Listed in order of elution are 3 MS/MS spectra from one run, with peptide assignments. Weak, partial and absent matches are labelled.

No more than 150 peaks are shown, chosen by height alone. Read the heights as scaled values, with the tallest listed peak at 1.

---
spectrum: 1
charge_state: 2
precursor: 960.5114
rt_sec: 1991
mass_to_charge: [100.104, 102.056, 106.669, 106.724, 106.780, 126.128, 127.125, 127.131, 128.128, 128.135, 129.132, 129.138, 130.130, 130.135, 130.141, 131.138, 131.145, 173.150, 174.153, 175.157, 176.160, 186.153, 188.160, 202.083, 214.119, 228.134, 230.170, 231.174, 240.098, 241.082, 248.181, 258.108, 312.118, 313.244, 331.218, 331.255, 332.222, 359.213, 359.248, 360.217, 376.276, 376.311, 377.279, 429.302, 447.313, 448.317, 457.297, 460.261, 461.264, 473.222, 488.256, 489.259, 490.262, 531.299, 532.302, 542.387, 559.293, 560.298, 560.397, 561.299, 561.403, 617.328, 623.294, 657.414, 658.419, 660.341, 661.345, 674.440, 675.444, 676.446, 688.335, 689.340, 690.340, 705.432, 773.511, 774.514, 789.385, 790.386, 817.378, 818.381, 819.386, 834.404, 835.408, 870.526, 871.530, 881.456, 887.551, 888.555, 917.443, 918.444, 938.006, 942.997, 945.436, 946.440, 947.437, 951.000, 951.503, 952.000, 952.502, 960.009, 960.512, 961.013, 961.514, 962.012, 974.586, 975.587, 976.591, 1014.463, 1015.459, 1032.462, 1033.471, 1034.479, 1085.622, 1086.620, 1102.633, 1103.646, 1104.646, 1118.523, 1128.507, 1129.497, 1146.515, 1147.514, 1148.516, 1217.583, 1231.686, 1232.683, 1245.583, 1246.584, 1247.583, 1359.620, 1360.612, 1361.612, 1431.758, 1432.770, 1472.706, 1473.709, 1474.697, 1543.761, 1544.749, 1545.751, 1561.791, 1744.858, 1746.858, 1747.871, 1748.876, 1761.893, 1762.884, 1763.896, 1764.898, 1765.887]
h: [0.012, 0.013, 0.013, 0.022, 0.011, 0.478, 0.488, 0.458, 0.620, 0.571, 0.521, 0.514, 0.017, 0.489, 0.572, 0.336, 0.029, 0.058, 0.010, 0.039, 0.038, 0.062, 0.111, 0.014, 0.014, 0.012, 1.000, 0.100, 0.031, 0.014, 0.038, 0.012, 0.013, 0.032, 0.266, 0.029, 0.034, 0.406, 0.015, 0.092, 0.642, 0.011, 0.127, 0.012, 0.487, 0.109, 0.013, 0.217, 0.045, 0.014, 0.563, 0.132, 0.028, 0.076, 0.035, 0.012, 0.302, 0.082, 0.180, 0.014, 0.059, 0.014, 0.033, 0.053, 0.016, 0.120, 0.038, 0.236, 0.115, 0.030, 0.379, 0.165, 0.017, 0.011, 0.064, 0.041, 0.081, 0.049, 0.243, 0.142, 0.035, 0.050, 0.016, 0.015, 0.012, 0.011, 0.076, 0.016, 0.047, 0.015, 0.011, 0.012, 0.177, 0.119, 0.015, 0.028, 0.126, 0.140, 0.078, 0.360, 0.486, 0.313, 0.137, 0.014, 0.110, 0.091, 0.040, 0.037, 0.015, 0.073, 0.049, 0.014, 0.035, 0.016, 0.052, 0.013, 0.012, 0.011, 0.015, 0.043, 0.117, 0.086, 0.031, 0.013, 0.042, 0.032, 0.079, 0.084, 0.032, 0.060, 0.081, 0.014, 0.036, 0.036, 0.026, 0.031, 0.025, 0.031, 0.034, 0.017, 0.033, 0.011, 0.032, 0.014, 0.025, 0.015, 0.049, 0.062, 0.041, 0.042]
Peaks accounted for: 376.276 -> y1 +K(+229.16), 447.313 -> y2 +A, 560.397 -> y3 +L, 674.440 -> y5 +GG, 773.511 -> y6 +V, 1432.770 -> y12, 359.213 -> b1 +(+229.16)-E, 488.256 -> b2 +E, 789.385 -> b5 +SDV, 1246.584 -> b9, 1473.709 -> b12 +GGL, 1544.749 -> b13 +A, 359.248 -> y1-NH3, 429.302 -> y2-H2O, 542.387 -> y3-H2O, 657.414 -> y5-NH3, 1129.497 -> b8-H2O, 331.218 -> a1, 460.261 -> a2, 951.503 -> p-H2O^2, 960.512 -> p^2, 214.119 -> int. VGG, 228.134 -> int. GGL, 102.056 -> imm(E), 230.170 -> cleaved tag, 126.128 -> tag reporter, 127.125 -> tag reporter, 127.131 -> tag reporter, 128.128 -> tag reporter, 128.135 -> tag reporter, 129.132 -> tag reporter, 129.138 -> tag reporter, 130.130 -> tag reporter, 130.135 -> tag reporter, 130.141 -> tag reporter, 131.138 -> tag reporter, 131.145 -> tag reporter, 231.174 -> cleaved tag 13C, 332.222 -> a1 13C, 360.217 -> b1 13C, 377.279 -> y1 13C, 448.317 -> y2 13C, 461.264 -> a2 13C, 489.259 -> b2 13C, 490.262 -> b2 13C2, 561.403 -> y3 13C, 658.419 -> y5-NH3 13C, 675.444 -> y5 13C, 676.446 -> y5 13C2, 774.514 -> y6 13C, 790.386 -> b5 13C, 952.000 -> p-H2O^2 13C, 952.502 -> p-H2O^2 13C2, 961.013 -> p^2 13C, 961.514 -> p^2 13C2, 962.012 -> p^2 13C3, 1247.583 -> b9 13C, 1545.751 -> b13 13C
Assignment: (+229.16)-EESDVC(+57.02)TPVGGLAK(+229.16), probability 0.40 / (+229.16)-EESDVC(+57.02)TVPGGLAK(+229.16), probability 0.35

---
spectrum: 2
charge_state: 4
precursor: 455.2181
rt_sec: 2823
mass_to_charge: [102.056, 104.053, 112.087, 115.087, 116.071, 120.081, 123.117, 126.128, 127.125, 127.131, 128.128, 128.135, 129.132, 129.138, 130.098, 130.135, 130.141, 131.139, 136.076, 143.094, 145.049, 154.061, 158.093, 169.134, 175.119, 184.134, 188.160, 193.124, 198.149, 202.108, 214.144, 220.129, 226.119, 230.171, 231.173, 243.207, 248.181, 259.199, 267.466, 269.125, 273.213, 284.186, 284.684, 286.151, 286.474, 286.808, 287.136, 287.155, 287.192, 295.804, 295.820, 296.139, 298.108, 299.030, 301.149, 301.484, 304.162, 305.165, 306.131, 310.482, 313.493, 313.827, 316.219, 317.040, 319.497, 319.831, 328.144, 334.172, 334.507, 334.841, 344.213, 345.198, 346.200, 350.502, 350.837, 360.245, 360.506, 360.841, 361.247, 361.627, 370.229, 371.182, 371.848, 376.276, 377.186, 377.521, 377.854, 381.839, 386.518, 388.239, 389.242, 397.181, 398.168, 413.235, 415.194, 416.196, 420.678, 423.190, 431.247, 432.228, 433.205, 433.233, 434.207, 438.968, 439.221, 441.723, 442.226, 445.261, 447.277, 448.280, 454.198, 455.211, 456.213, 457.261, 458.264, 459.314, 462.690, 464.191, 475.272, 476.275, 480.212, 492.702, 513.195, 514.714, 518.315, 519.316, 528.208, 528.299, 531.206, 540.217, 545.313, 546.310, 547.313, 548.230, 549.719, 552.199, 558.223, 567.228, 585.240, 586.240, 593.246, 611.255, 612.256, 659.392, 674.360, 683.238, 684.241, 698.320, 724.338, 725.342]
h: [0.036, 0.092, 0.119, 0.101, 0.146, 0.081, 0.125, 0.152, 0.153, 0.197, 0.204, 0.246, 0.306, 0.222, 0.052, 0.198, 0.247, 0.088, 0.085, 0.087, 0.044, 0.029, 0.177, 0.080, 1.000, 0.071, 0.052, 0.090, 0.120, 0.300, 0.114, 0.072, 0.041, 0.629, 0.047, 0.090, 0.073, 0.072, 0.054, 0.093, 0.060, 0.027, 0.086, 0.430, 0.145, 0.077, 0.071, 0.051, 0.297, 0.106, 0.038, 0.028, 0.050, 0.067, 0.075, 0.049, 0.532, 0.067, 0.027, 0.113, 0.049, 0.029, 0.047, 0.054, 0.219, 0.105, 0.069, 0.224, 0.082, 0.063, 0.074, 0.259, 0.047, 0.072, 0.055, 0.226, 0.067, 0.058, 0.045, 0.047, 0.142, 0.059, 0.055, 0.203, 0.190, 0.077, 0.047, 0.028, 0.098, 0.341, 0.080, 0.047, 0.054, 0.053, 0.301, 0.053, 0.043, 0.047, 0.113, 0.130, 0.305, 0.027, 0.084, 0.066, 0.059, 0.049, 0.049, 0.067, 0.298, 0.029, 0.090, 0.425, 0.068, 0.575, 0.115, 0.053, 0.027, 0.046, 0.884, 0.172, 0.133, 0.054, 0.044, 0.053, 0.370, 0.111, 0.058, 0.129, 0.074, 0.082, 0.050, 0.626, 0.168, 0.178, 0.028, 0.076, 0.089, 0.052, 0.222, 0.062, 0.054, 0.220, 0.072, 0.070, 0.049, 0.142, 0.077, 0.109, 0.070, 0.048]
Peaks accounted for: 175.119 -> y1 +R, 304.162 -> y2 +E, 433.205 -> y3 +E, 548.230 -> y4 +D, 464.191 -> y7^2 +VE(+37.95)L, 514.714 -> y8^2 +T, 287.192 -> b1 +(+229.16)-G, 388.239 -> b2 +T, 475.272 -> b3 +S, 546.310 -> b4 +A, 659.392 -> b5 +L, 158.093 -> y1-NH3, 286.151 -> y2-H2O, 287.136 -> y2-NH3, 415.194 -> y3-H2O, 531.206 -> y4-NH3, 370.229 -> b2-H2O, 457.261 -> b3-H2O, 528.299 -> b4-H2O, 259.199 -> a1, 360.245 -> a2, 447.277 -> a3, 518.315 -> a4, 102.056 -> imm(E), 104.053 -> imm(M), 112.087 -> imm(R-NH3), 230.171 -> cleaved tag, 126.128 -> tag reporter, 127.125 -> tag reporter, 127.131 -> tag reporter, 128.128 -> tag reporter, 128.135 -> tag reporter, 129.132 -> tag reporter, 129.138 -> tag reporter, 130.135 -> tag reporter, 130.141 -> tag reporter, 131.139 -> tag reporter, 231.173 -> cleaved tag 13C, 305.165 -> y2 13C, 361.247 -> a2 13C, 389.242 -> b2 13C, 416.196 -> y3-H2O 13C, 434.207 -> y3 13C, 448.280 -> a3 13C, 458.264 -> b3-H2O 13C, 476.275 -> b3 13C, 519.316 -> a4 13C, 547.313 -> b4 13C
Assignment: (+229.16)-GTSALMTVELDEER and a calcium ion in place of two protons (+37.947 Da), position not fixed by the fragments, probability 0.90

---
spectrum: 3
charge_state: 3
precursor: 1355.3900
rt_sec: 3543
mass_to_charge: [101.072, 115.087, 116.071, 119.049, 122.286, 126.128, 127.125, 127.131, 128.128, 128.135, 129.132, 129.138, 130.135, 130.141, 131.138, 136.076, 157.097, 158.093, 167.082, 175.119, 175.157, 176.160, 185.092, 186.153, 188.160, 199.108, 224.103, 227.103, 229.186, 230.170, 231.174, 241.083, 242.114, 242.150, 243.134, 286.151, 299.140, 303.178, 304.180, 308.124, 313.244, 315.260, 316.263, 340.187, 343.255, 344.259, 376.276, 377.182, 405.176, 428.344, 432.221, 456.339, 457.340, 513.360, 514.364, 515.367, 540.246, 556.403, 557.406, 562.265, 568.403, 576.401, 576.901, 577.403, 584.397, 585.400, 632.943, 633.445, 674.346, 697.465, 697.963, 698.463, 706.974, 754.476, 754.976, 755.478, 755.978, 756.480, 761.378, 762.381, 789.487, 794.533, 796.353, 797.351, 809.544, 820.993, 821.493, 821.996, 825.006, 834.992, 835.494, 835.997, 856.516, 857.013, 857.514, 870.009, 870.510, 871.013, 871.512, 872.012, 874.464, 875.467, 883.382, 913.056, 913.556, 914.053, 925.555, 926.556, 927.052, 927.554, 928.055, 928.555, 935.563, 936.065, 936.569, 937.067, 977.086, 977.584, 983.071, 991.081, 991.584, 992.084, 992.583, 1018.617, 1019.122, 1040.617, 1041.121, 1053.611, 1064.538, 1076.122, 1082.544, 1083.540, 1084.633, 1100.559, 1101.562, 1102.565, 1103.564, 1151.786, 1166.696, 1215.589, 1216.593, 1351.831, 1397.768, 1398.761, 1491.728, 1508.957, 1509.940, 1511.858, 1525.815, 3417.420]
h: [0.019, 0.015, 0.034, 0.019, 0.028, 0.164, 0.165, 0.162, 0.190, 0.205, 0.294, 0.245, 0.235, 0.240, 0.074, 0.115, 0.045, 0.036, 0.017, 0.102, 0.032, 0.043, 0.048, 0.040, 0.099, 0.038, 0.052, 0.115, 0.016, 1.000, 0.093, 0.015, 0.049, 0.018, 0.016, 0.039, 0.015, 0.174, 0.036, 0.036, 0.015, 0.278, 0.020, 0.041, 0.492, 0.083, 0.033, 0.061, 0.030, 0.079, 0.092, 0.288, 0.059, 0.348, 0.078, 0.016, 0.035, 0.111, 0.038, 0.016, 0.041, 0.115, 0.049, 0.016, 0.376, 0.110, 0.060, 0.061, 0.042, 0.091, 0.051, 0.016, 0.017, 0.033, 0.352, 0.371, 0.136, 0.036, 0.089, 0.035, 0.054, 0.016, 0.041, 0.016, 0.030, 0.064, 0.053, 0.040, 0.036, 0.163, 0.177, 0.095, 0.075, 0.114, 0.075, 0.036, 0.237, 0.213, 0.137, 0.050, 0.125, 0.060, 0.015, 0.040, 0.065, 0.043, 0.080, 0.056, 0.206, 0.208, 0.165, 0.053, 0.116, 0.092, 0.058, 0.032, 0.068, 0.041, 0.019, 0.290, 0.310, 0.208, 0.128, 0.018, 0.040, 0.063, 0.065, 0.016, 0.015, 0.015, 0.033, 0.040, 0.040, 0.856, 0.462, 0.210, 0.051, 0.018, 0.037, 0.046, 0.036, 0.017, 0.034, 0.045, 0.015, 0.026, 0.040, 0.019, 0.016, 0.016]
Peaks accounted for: 175.119 -> y1 +R, 303.178 -> y2 +Q, 432.221 -> y3 +E, 674.346 -> y5 +LE, 761.378 -> y6 +S, 874.464 -> y7 +L, 1100.559 -> y9 +PE, 1215.589 -> y10 +D, 1491.728 -> y12 +YL, 343.255 -> b1 +(+229.16)-L, 456.339 -> b2 +L, 513.360 -> b3 +G, 584.397 -> b4 +A, 794.533 -> b6 +PL, 1151.786 -> b7 +K(+229.16), 576.401 -> b7^2, 632.943 -> b8^2 +L, 697.465 -> b9^2 +E, 1508.957 -> b10 +D, 754.976 -> b10^2, 834.992 -> b11^2 +C(+57.02), 870.510 -> b12^2 +A, 927.052 -> b13^2 +L, 991.081 -> b14^2 +Q, 1040.617 -> b15^2 +V, 158.093 -> y1-NH3, 286.151 -> y2-NH3, 1082.544 -> y9-H2O, 1083.540 -> y9-NH3, 315.260 -> a1, 428.344 -> a2, 556.403 -> a4, 157.097 -> int. SP-CO, 167.082 -> int. SP-H2O, 185.092 -> int. SP, 199.108 -> int. PE-CO, 224.103 -> int. PSG-H2O, 227.103 -> int. PE, 242.114 -> int. PSG, 242.150 -> int. LQ, 243.134 -> int. LE, 308.124 -> int. SGY, 340.187 -> int. PEL, 405.176 -> int. PSGY, 568.403 -> int. PLK(+229.16), 925.555 -> int. PLK(+229.16)LED, 101.072 -> imm(Q), 136.076 -> imm(Y), 230.170 -> cleaved tag, 126.128 -> tag reporter, 127.125 -> tag reporter, 127.131 -> tag reporter, 128.128 -> tag reporter, 128.135 -> tag reporter, 129.132 -> tag reporter, 129.138 -> tag reporter, 130.135 -> tag reporter, 130.141 -> tag reporter, 131.138 -> tag reporter, 231.174 -> cleaved tag 13C, 304.180 -> y2 13C, 316.263 -> a1 13C, 344.259 -> b1 13C, 457.340 -> b2 13C, 514.364 -> b3 13C, 515.367 -> b3 13C2, 557.406 -> a4 13C, 576.901 -> b7^2 13C, 577.403 -> b7^2 13C2, 585.400 -> b4 13C, 633.445 -> b8^2 13C, 697.963 -> b9^2 13C, 698.463 -> b9^2 13C2, 755.478 -> b10^2 13C, 755.978 -> b10^2 13C2, 756.480 -> b10^2 13C3, 762.381 -> y6 13C, 835.494 -> b11^2 13C, 835.997 -> b11^2 13C2, 871.013 -> b12^2 13C, 871.512 -> b12^2 13C2, 872.012 -> b12^2 13C3, 875.467 -> y7 13C, 926.556 -> int. PLK(+229.16)LED 13C, 927.554 -> b13^2 13C, 928.055 -> b13^2 13C2, 928.555 -> b13^2 13C3, 991.584 -> b14^2 13C, 992.084 -> b14^2 13C2, 992.583 -> b14^2 13C3, 1041.121 -> b15^2 13C, 1101.562 -> y9 13C, 1102.565 -> y9 13C2, 1103.564 -> y9 13C3, 1216.593 -> y10 13C
Assignment: (+229.16)-LLGAPLK(+229.16)LEDC(+57.02)ALQVSPSGYYLDPELSLEEQR at M+2, probability 0.99
Modified residues: a TMT 6/10/11-plex tag on the N-terminus, a TMT 6/10/11-plex tag on K7 and carbamidomethylation on C11

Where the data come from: The sample was prepared from Mus musculus. Sample details: strain: C57BL/6 background; material: tibialis anterior muscle; health: mixed: healthy and Duchenne muscular dystrophy models; multiplexed genotypes: wild type, mdx, mdx52 (3 mice each); fraction: IEF fraction 22. Digestion was done with trypsin. Spectra from Q Exactive, fragmentation method HCD.